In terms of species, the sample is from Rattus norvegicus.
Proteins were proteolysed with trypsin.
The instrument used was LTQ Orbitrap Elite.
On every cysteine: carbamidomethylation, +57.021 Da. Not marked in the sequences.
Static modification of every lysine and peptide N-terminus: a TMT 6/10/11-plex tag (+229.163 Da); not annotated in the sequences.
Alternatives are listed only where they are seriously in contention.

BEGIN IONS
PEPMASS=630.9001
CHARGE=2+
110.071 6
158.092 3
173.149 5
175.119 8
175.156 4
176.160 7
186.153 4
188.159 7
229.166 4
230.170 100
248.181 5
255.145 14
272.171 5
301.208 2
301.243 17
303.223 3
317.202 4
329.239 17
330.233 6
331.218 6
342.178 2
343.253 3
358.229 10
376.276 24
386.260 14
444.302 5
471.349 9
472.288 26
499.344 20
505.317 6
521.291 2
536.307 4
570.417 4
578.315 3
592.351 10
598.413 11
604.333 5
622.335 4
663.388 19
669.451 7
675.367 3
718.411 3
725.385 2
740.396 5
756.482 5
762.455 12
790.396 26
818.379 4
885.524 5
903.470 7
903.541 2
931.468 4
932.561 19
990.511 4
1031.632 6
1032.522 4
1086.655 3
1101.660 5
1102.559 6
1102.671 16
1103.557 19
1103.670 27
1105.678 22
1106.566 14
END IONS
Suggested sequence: VGLVASEK - confident, 99%
Modified residues: only the fixed ones; Elemental formula: C51[13C]8H103N11[15N]2O16; Theoretical neutral mass: 1259.7855 Da; Precursor error: +0.1 ppm; Share of listed intensity explained: 47%; Cleavages seen: 7 of 7; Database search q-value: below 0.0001; Protein: Glucosylceramidase (Gba1, B2RYC9); Location: 452-459; Taxon: Rattus norvegicus; Neutral mass: 1259.786 Da; Residues whose order the peaks leave open: none
Peak labels:
m/z 376.276: y1
m/z 505.317: y2
m/z 592.351: y3
m/z 663.388: y4
m/z 762.455: y5
m/z 932.561: y7
m/z 329.239: b1
m/z 386.260: b2
m/z 499.344: b3
m/z 598.413: b4
m/z 669.451: b5
m/z 756.482: b6
m/z 885.524: b7
m/z 301.243: a1
m/z 471.349: a3
m/z 570.417: a4
m/z 230.170: tag ion